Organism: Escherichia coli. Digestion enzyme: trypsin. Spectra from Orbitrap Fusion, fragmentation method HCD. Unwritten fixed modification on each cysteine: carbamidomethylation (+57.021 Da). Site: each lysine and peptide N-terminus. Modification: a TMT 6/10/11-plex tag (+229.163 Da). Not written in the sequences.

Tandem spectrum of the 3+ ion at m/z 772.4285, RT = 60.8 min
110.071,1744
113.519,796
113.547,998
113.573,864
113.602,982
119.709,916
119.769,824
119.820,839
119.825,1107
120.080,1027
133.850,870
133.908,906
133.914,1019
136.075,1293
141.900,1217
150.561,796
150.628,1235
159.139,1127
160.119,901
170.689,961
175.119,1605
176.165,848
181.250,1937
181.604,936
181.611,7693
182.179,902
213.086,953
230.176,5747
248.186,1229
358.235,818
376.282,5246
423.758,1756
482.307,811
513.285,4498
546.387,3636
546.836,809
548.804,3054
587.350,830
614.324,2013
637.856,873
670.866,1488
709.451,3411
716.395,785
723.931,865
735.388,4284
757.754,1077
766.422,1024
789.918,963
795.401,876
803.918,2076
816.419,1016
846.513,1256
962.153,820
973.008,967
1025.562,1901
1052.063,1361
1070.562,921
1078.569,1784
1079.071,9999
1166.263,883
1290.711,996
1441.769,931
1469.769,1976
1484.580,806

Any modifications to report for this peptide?
No, there is none to report.

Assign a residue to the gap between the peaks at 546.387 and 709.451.
Measured gap 163.064 versus residue mass 163.063: a match to tyrosine (Y).

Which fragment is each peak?
y1 376.282
y3 546.387
y4 709.451
y5 846.513
y5++ 423.758
y9 1290.711
b7 1025.562
b7++ 513.285
b8++ 548.804
b9++ 614.324
b10++ 670.866
b11 1469.769
b11++ 735.388
b12++ 803.918
b12-NH3++ 795.401
a11 1441.769
precursor-H2O+++ 766.422
H immonium 110.071
Y immonium 136.075

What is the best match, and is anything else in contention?
#1 GREPQLDAMLEHYGIK | 0.99

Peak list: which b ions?
b7, b8, b9, b10, b11 and b12.

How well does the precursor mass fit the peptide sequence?
Calculated m/z: 772.4243; error: +5.5 ppm.

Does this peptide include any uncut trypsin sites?
The sequence shows 1: after R2.

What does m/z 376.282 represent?
Ion: y1. m/z: 376.282. Corresponds to the last residue (K), charge 1+.